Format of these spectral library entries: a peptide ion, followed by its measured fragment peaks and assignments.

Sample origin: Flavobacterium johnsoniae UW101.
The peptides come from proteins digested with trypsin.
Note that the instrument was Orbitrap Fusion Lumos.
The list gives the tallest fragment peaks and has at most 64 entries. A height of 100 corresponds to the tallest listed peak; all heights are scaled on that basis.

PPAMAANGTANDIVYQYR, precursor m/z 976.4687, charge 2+
[167.16,25]
[203.55,26]
[220.32,27]
[221.40,25]
[239.75,30]
[243.02,25]
[266.15,46] "b3"
[307.98,30]
[310.83,27]
[362.22,30]
[369.20,26] "a4"
[386.54,30]
[397.19,41] "b4"
[468.23,43] "b5"
[503.97,32]
[539.27,36] "b6"
[576.14,31]
[629.30,52] "y4"
[699.12,27]
[841.46,82] "y6"
[1111.48,37] "b12"
[1141.56,42] "y9"
[1242.62,37]
[1299.64,100] "y11"
[1396.65,36] "y12-NH3"
[1413.67,98] "y12"
[1484.71,79] "y13"
[1555.74,76] "y14"
[1686.78,39] "y15"
Conf.: high